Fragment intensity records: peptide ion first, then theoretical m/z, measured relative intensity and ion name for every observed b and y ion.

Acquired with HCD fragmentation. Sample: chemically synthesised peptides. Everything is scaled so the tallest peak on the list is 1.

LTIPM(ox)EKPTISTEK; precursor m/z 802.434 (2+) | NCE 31
peak 1276.645 0.210 (y11)
peak 1179.593 0.030 (y10)
peak 1032.557 0.060 (y9)
peak 903.515 0.060 (y8)
peak 775.420 0.200 (y7)
peak 695.368 0.110 (y12^2+)
peak 678.367 0.010 (y6)
peak 638.826 1.000 (y11^2+)
peak 590.300 0.050 (y10^2+)
peak 577.319 0.010 (y5)
peak 464.235 0.060 (y4)
peak 377.203 0.030 (y3)
peak 276.155 0.030 (y2)
peak 215.139 0.130 (b2)
peak 147.113 0.060 (y1)

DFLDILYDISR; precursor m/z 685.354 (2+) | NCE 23
peak 1107.604 0.310 (y9)
peak 994.520 0.700 (y8)
peak 879.493 0.370 (y7)
peak 766.409 1.000 (y6)
peak 717.382 0.220 (b6)
peak 653.325 0.840 (y5)
peak 604.298 0.410 (b5)
peak 554.306 0.090 (y9^2+)
peak 491.214 0.560 (b4)
peak 490.262 0.240 (y4)
peak 440.250 0.010 (y7^2+)
peak 376.187 0.230 (b3)
peak 375.235 0.060 (y3)
peak 263.103 0.620 (b2)
peak 262.151 0.100 (y2)
peak 175.119 0.040 (y1)

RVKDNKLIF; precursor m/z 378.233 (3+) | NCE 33
peak 854.521 0.098 (b7)
peak 741.437 0.197 (b6)
peak 613.342 0.229 (b5)
peak 499.299 0.229 (b4)
peak 484.306 0.115 (b8^2+)
peak 427.764 0.787 (b7^2+)
peak 384.272 0.115 (b3)
peak 371.222 0.639 (b6^2+)
peak 307.174 0.016 (b5^2+)
peak 279.170 0.033 (y2)
peak 256.177 0.164 (b2)
peak 250.153 0.082 (b4^2+)
peak 166.086 1.000 (y1)

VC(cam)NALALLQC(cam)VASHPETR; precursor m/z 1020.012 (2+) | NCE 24
peak 1594.837 0.090 (y14)
peak 1537.761 0.220 (b14)
peak 1481.753 0.400 (y13)
peak 1410.716 0.370 (y12)
peak 1297.632 0.420 (y11)
peak 1242.633 0.070 (b11)
peak 1184.548 0.580 (y10)
peak 1143.565 0.130 (b10)
peak 1056.489 0.390 (y9)
peak 896.458 0.110 (y8)
peak 890.462 0.170 (y16^2+)
peak 855.476 0.200 (b8)
peak 833.441 0.070 (y15^2+)
peak 797.922 0.090 (y14^2+)
peak 797.390 0.320 (y7)
peak 742.392 0.190 (b7)
peak 741.380 0.120 (y13^2+)
peak 726.353 0.400 (y6)
peak 639.321 0.300 (y5)
peak 629.308 0.150 (b6)
peak 558.270 0.150 (b5)
peak 502.262 1.000 (y4)
peak 445.186 0.240 (b4)
peak 374.149 0.060 (b3)
peak 276.167 0.180 (y2)
peak 260.106 0.090 (b2)
peak 175.119 0.150 (y1)